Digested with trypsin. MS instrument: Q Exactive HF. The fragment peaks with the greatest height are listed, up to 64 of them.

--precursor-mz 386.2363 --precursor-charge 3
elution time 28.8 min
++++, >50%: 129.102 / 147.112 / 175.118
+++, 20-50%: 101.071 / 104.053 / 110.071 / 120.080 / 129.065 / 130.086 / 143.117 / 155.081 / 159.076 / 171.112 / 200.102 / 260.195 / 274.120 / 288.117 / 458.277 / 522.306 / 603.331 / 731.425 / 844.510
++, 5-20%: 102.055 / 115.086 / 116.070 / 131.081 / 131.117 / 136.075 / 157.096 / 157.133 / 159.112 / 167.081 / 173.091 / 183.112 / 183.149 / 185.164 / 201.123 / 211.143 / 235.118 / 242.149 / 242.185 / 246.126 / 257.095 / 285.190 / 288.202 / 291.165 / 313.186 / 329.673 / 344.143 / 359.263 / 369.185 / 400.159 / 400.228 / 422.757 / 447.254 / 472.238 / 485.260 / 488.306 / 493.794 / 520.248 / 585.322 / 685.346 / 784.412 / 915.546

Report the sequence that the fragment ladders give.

Precursor m/z 386.2363, charge 3+, neutral mass 1155.687 Da.

y fragments, read from the C-terminus, starting with one water and one proton (19.018):
y1 147.112: +128.094 = K
y2 260.195: +113.083 = L/I
y3 359.263: +99.068 = V
y4 488.306: +129.043 = E
y5 603.331: +115.025 = D
y6 731.425: +128.094 = K
y7 844.510: +113.085 = L/I
y8 915.546: +71.036 = A
From: last y ion; to: whole peptide (MH+); difference: 241.15 = a gap that may be L/I + Q (this step gives no order)

Take a proton (1.007) as the start and read the b series from the N-terminus:
b2 171.112: +170.105 = a gap that may be A + V, or G + L/I (this step gives no order)
b3 242.149: +71.037 = A
b4 313.186: +71.037 = A

From these steps alone: (170.105 Da)AALKDEVLK. I and L are not distinguished.

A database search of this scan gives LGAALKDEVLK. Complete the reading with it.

170.105 Da is LG, whose residues add up to 170.106.
Peptide mass: 1155.686 Da (calculated).

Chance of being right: 0.99
Peak identities: 147.11 [y_1 +K]; 260.20 [y_2 +L]; 359.26 [y_3 +V]; 488.31 [y_4 +E]; 603.33 [y_5 +D]; 731.43 [y_6 +K]; 844.51 [y_7 +L]; 422.76 [y_7++]; 915.55 [y_8 +A]; 458.28 [y_8++]; 493.79 [y_9++ +A]; 522.31 [y_10++ +G]; 171.11 [b_2 +LG]; 242.15 [b_3 +A]; 313.19 [b_4 +A]; 129.10 [y_1-H2O]; 130.09 [y_1-NH3]; 242.19 [y_2-H2O]; 585.32 [y_5-H2O]; 143.12 [a_2]; 285.19 [a_4]; 200.10 [internal GAA]; 344.14 [internal DEV]; 472.24 [internal KDEV]; 102.06 [imm E]